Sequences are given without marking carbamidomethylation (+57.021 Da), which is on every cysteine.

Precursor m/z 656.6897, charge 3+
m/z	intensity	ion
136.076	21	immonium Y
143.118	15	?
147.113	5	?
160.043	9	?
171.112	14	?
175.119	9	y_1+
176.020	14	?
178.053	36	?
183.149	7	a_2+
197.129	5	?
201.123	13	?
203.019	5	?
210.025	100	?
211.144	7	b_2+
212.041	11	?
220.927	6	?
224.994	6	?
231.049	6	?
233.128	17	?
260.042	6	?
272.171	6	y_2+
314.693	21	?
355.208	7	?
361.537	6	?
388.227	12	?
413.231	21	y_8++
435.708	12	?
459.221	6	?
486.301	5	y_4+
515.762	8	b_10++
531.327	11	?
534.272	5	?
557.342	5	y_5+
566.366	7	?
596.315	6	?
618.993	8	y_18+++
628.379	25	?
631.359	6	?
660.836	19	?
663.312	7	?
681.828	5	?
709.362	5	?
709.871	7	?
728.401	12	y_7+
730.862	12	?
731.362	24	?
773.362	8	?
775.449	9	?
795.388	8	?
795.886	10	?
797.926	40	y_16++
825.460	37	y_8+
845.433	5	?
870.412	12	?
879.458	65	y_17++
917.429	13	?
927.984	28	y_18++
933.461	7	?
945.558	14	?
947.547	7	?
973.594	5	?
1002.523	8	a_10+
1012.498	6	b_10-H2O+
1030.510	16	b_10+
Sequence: IPYGGSRPMAIPGNATIPR
Estimated probability: 99%
Mods: none; Calculated mass: 1967.0411 Da; Precursor mass error: +3.1 ppm; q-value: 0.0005; Precursor neutral mass: 1967.047 Da

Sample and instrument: This one is from Mus musculus. Recorded for this sample: material: embryonic stem cells; genotype: Usp7 knockout; treatment: anti-USP7 immunoprecipitation; extract: USP7 immunoprecipitate. Digested with trypsin. These spectra were measured on Q Exactive Plus.